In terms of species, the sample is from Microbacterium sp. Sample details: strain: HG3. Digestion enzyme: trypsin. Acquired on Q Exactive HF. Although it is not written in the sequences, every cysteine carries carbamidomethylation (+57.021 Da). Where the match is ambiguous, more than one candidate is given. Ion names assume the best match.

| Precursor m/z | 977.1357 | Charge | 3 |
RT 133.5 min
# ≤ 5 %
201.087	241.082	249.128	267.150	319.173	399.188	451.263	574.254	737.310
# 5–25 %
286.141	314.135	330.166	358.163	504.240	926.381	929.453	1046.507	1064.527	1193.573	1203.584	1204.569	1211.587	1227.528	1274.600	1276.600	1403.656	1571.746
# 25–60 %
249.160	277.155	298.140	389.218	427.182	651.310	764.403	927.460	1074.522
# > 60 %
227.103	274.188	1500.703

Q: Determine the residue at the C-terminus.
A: R = arginine.

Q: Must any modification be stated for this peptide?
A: Nope.

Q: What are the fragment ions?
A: 274.188 y2, 389.218 y3, 504.240 y4, 651.310 y5, 764.403 y6, 927.460 y7, 1074.522 y8, 1203.584 y9, 1274.600 y10, 1403.656 y11, 1500.703 y12, 1571.746 y13, 277.155 b2, 1064.527 b11, 1211.587 b12, 1046.507 b11-H2O, 1193.573 b12-H2O, 249.160 a2, 201.087 internal EA, 227.103 internal PE, 298.140 internal APE, 427.182 internal PEAE, 574.254 internal PEAEF, 737.310 internal PEAEFY

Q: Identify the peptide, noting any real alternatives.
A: YLASTGIADTAFFAPEAEFYIFDDVR
Probability: 99%

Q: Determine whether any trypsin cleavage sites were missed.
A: Count: 0.

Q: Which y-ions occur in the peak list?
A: y2, y3, y4, y5, y6, y7, y8, y9, y10, y11, y12 and y13.

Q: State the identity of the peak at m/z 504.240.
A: The peak at m/z 504.240 comes from y4, that is, the last 4 residues (DDVR), charge 1+.

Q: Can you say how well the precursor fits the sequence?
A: Expected m/z 977.1359; deviation -0.2 ppm.